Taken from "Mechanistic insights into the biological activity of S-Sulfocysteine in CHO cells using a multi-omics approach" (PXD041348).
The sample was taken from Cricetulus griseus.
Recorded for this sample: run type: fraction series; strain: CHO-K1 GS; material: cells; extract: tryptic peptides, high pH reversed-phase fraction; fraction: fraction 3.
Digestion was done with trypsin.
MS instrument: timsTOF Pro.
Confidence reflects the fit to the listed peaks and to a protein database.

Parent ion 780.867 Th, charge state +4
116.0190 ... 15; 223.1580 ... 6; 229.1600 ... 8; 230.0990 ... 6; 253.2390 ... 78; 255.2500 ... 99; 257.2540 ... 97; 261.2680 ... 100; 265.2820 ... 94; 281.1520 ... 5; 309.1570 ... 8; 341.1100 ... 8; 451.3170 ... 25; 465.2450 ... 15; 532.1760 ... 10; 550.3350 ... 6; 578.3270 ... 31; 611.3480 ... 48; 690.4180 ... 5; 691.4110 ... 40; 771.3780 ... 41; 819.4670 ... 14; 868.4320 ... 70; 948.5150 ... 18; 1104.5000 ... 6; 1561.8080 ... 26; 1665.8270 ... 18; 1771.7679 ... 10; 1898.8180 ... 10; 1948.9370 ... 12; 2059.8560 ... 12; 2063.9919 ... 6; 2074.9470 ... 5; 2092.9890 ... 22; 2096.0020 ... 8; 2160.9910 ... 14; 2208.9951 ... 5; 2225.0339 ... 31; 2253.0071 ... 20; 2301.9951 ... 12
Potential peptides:
1) (tmtpro)-C(cam)LIQELC(cam)QC(cam)RPGEGSC(cam)PC(cam)C(cam)K(tmtpro) 99%
Modified residues: a TMTpro tag on the N-terminus, carbamidomethylation on C1, carbamidomethylation on C7, carbamidomethylation on C9, carbamidomethylation on C16, carbamidomethylation on C18, carbamidomethylation on C19 and a TMTpro tag on K20 | Formula: C113[13C]14H212N34[15N]4O40S6 | Monoisotopic mass: 3119.4398 Da | Cleavages seen: 14 of 19 | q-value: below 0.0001 | Source protein: Twisted gastrulation BMP signaling modulator 1 (Twsg1, G3HZ28) | Location: 37-56
Annotation:
- 868.4320: y4
- 611.3480: y2
- 771.3780: y3
- 691.4110: b3
- 578.3270: b2
- 2225.0339: a16
- 451.3170: y1
- 2092.9890: b15
- 2253.0071: b16
- 948.5150: b5
- 1665.8270: b10
- 465.2450: b1
- 819.4670: b4
- 1948.9370: b13
- 2059.8560: y14
- 2301.9951: y16
- 1771.7679: y12
- 550.3350: a2